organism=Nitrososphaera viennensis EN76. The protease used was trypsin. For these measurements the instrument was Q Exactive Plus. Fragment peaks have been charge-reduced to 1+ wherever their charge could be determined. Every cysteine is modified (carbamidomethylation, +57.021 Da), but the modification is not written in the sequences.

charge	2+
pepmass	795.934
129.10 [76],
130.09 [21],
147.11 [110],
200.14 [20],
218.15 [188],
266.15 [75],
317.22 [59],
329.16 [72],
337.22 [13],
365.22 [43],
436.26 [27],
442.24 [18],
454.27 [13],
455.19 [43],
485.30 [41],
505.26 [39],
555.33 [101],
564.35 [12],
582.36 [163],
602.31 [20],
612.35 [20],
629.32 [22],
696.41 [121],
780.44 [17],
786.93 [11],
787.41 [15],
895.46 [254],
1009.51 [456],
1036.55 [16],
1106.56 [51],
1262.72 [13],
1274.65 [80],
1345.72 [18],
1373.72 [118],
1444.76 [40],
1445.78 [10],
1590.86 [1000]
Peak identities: 1590.86 -> prec; 1009.51 -> b10; 895.46 -> b9; 218.15 -> y2; 582.36 -> y6; 696.41 -> y7; 1373.72 -> b14; 147.11 -> y1; 555.33 -> b5; 1274.65 -> b13; 129.10 -> y1-H2O; 266.15 -> int. PPA; 329.16 -> b3; 317.22 -> y3; 1106.56 -> b11; 365.22 -> int. PPAV; 485.30 -> y5; 1444.76 -> b15; 505.26 -> b10 2+; 436.26 -> int. PPAVA; 629.32 -> b13-NH3 2+; 130.09 -> y1-NH3; 612.35 -> b6; 602.31 -> b12 2+; 200.14 -> y2-H2O; 1345.72 -> a14; 442.24 -> b4; 780.44 -> b8; 1036.55 -> y11; 787.41 -> prec-NH3 2+; 1262.72 -> y13; 786.93 -> prec-H2O 2+
Possible peptides:
  RGDIIGPADNPPAVAK	0.99
Monoisotopic mass: 1589.8526 Da
Intensity explained: 97%
Taxon: Nitrososphaera viennensis
Order not shown by the fragments: R1-D3, P7-A8